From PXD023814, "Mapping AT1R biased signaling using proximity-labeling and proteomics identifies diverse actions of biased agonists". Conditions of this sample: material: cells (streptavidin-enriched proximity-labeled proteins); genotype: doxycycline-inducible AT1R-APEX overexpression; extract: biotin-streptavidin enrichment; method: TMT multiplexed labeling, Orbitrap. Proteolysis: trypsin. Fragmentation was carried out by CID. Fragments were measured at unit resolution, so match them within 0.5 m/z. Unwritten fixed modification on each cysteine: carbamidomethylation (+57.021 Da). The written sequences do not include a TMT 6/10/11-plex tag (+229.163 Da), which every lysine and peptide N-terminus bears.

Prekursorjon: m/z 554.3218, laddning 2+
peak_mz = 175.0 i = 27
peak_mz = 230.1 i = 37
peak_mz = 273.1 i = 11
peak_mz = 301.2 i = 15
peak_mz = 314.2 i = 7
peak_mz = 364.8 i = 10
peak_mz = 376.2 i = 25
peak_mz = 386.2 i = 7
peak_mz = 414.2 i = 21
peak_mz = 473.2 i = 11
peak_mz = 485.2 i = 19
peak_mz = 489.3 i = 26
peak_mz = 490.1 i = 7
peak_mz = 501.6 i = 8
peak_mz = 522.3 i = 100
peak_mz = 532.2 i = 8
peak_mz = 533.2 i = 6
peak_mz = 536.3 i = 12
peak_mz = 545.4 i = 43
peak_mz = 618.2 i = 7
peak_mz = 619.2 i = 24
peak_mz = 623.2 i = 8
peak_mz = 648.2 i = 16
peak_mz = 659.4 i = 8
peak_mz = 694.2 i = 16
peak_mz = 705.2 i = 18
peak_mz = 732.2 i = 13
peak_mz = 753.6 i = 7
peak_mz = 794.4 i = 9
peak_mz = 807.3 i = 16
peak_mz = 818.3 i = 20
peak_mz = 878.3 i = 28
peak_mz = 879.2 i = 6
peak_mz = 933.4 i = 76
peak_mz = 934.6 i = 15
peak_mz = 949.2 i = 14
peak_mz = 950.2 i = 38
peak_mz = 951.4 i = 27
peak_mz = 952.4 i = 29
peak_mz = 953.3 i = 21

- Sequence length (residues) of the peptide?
  8 residues in total.

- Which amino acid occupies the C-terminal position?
  Arginine, written R.

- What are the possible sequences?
  AIAYGLDR - 0.99

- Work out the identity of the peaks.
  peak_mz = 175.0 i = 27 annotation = y_1
peak_mz = 230.1 i = 37 annotation = unknown
peak_mz = 273.1 i = 11 annotation = a_1
peak_mz = 301.2 i = 15 annotation = b_1
peak_mz = 314.2 i = 7 annotation = unknown
peak_mz = 364.8 i = 10 annotation = unknown
peak_mz = 376.2 i = 25 annotation = unknown
peak_mz = 386.2 i = 7 annotation = a_2
peak_mz = 414.2 i = 21 annotation = b_2
peak_mz = 473.2 i = 11 annotation = unknown
peak_mz = 485.2 i = 19 annotation = b_3
peak_mz = 489.3 i = 26 annotation = unknown
peak_mz = 490.1 i = 7 annotation = unknown
peak_mz = 501.6 i = 8 annotation = unknown
peak_mz = 522.3 i = 100 annotation = unknown
peak_mz = 532.2 i = 8 annotation = unknown
peak_mz = 533.2 i = 6 annotation = unknown
peak_mz = 536.3 i = 12 annotation = unknown
peak_mz = 545.4 i = 43 annotation = precursor-H2O++
peak_mz = 618.2 i = 7 annotation = unknown
peak_mz = 619.2 i = 24 annotation = unknown
peak_mz = 623.2 i = 8 annotation = y_5
peak_mz = 648.2 i = 16 annotation = b_4
peak_mz = 659.4 i = 8 annotation = unknown
peak_mz = 694.2 i = 16 annotation = y_6
peak_mz = 705.2 i = 18 annotation = b_5
peak_mz = 732.2 i = 13 annotation = unknown
peak_mz = 753.6 i = 7 annotation = unknown
peak_mz = 794.4 i = 9 annotation = unknown
peak_mz = 807.3 i = 16 annotation = y_7
peak_mz = 818.3 i = 20 annotation = b_6
peak_mz = 878.3 i = 28 annotation = unknown
peak_mz = 879.2 i = 6 annotation = unknown
peak_mz = 933.4 i = 76 annotation = b_7
peak_mz = 934.6 i = 15 annotation = unknown
peak_mz = 949.2 i = 14 annotation = unknown
peak_mz = 950.2 i = 38 annotation = unknown
peak_mz = 951.4 i = 27 annotation = unknown
peak_mz = 952.4 i = 29 annotation = unknown
peak_mz = 953.3 i = 21 annotation = unknown

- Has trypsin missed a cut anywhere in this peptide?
  Zero.